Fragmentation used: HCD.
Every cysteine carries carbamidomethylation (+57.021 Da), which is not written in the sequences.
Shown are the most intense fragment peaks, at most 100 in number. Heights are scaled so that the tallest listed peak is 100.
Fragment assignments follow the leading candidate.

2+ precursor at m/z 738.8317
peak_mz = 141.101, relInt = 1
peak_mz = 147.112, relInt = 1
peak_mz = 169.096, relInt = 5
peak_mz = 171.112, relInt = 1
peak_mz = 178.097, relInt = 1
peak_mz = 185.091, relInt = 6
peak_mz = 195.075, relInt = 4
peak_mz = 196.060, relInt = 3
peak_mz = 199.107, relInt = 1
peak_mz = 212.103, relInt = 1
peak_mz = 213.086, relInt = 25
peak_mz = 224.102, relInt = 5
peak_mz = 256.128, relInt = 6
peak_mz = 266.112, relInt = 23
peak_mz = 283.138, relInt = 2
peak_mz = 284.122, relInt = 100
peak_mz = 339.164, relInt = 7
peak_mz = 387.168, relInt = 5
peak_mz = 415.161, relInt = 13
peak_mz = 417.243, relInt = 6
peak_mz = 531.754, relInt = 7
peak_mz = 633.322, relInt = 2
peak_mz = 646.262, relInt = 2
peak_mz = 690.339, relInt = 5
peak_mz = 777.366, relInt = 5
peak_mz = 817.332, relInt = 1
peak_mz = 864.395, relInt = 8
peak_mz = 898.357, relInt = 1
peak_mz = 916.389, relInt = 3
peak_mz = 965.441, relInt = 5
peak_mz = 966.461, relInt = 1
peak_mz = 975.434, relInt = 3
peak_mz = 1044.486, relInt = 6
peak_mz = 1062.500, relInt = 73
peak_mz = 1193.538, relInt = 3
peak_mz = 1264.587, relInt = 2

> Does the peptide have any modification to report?
Modified: yes (deamidation on N1).

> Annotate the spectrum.
ion	m/z
internal-PA-CO	141.10
y1	147.11
internal-PA	169.10
internal-PT-CO	171.11
a2	185.09
b2-H2O	195.08
b2-NH3	196.06
internal-PT	199.11
b2	213.09
a3	256.13
b3-H2O	266.11
b3	284.12
a4	387.17
b4	415.16
y4	417.24
y11²⁺	531.75
y6	633.32
y7	690.34
y8	777.37
y9	864.40
y10	965.44
y11-H2O	1044.49
y11	1062.50
y12	1193.54
y13	1264.59

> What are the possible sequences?
N[Deamidated]PAMPTSSGSEGNVK, confident

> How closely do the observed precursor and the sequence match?
The calculated value is m/z 738.8354, and the resulting error is -5.0 ppm.

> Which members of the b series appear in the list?
b2, b3 and b4.

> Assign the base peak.
You are looking at b3 at m/z 284.122, which corresponds to the first 3 residues (NPA), charge 1+.